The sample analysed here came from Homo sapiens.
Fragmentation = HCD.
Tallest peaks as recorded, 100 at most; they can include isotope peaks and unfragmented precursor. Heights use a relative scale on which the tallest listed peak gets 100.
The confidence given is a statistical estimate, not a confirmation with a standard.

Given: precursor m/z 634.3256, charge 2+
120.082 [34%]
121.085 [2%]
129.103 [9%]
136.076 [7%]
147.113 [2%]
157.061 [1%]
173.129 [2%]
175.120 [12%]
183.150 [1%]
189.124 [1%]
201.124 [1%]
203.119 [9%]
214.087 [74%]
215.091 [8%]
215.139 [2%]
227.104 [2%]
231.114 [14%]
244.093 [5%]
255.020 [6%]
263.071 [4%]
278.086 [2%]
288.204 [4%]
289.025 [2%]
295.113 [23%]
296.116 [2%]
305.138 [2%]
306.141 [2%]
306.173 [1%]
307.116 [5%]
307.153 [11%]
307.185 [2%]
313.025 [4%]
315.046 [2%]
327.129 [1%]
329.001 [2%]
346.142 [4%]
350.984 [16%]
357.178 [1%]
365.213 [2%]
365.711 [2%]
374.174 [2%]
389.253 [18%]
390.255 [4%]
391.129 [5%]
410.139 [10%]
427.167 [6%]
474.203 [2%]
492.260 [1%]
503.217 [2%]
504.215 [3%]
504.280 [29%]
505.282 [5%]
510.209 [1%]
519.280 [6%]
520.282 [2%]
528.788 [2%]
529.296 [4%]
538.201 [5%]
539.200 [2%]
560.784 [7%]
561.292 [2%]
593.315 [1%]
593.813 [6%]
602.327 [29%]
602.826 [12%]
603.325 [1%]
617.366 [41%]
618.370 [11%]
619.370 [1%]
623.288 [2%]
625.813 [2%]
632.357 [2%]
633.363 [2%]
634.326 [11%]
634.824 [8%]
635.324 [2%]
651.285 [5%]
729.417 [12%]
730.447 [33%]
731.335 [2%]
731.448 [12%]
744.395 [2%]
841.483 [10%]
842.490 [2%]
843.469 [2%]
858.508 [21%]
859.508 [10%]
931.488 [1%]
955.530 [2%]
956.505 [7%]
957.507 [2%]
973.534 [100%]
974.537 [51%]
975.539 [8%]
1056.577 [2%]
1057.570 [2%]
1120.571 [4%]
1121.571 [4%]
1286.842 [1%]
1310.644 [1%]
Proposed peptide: FM(+15.99)DQLLDTIR, 0.99
Chemical formula: C55H90N14O18S
Error: +7.0 ppm
Share of listed intensity explained: 71%
Protein's organism: Homo sapiens
Neutral mass: 1266.637 Da
Order taken from the database: none
Peak identities: {"120.082": "imm F", "121.085": "imm F iso1", "175.120": "y1", "215.139": "internal-TI", "231.114": "b2-CH4SO", "244.093": "internal-DQ", "263.071": "internal-M(+15.99)D", "288.204": "y2", "295.113": "b2", "296.116": "b2 iso1", "346.142": "b3-CH4SO", "357.178": "internal-DQL", "389.253": "y3", "390.255": "y3 iso1", "391.129": "internal-M(+15.99)DQ", "410.139": "b3", "474.203": "b4-CH4SO", "504.215": "internal-M(+15.99)DQL", "504.280": "y4", "505.282": "y4 iso1", "528.788": "y9-CH4SO^2", "538.201": "b4", "539.200": "b4 iso1", "560.784": "y9^2", "602.327": "precursor-CH4SO^2", "602.826": "precursor-CH4SO^2 iso1", "603.325": "precursor-CH4SO^2 iso2", "617.366": "y5", "618.370": "y5 iso1", "619.370": "y5 iso2", "623.288": "a5", "625.813": "precursor-NH3^2", "634.326": "precursor^2", "634.824": "precursor^2 iso1", "635.324": "precursor^2 iso2", "651.285": "b5", "730.447": "y6", "731.448": "y6 iso1", "841.483": "y7-NH3", "842.490": "y7-NH3 iso1", "858.508": "y7", "859.508": "y7 iso1", "955.530": "y8-H2O", "956.505": "y8-NH3", "957.507": "y8-NH3 iso1", "973.534": "y8", "974.537": "y8 iso1", "975.539": "y8 iso2", "1056.577": "y9-CH4SO", "1120.571": "y9", "1121.571": "y9 iso1"}
Another precursor seems to contribute: KIPEFEVENSPLSDVAK/3 at m/z 634.67, with y1 147.113, y5 519.280, y7 729.417, b6 744.395, b7 843.469